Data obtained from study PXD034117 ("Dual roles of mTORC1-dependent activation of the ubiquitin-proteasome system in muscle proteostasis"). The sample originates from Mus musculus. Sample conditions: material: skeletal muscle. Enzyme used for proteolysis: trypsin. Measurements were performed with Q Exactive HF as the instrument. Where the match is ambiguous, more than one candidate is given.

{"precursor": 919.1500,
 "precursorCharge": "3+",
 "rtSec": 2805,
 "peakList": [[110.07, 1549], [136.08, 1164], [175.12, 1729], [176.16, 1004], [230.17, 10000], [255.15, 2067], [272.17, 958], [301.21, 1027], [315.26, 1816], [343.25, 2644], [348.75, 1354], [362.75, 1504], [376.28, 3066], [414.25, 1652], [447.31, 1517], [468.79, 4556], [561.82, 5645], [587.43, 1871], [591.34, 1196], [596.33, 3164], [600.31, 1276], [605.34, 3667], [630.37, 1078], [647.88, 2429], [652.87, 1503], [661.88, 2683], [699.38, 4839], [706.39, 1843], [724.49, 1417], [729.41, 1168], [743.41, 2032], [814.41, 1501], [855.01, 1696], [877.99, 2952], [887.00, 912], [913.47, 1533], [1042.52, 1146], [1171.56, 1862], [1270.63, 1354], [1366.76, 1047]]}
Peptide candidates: {"[TMT6plex]-K[TMT6plex]HPDADSLYVEEVDVGEAAPR": "99%"}
Mods: a TMT 6/10/11-plex tag on the N-terminus and a TMT 6/10/11-plex tag on K1; Molecular formula: C115[13C]8H193N29[15N]2O40; Calculated monoisotopic mass: 2754.4230 Da; Precursor mass error: +1.9 ppm; Matched intensity: 69%; Cleavages seen: 16 of 20; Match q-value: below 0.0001; Protein: Aminoacyl tRNA synthase complex-interacting multifunctional protein 1 (Aimp1, P31230); Observed mass: 2754.428 Da; Order not shown by the fragments: P3-D4, A5-D6, G16-E17
Peak identities:
m/z 110.07: Imm-H
m/z 136.08: Imm-Y
m/z 175.12: y1
m/z 230.17: whole tag
m/z 255.15: y2-NH3
m/z 272.17: y2
m/z 362.75: b2++
m/z 414.25: y4
m/z 468.79: b4++
m/z 561.82: b6++
m/z 587.43: b1
m/z 596.33: b7-H2O++
m/z 600.31: y6
m/z 605.34: b7++
m/z 652.87: b8-H2O++
m/z 661.88: b8++
m/z 699.38: y7
m/z 724.49: b2
m/z 743.41: b9++
m/z 814.41: y8
m/z 913.47: y9
m/z 1042.52: y10
m/z 1171.56: y11
m/z 1270.63: y12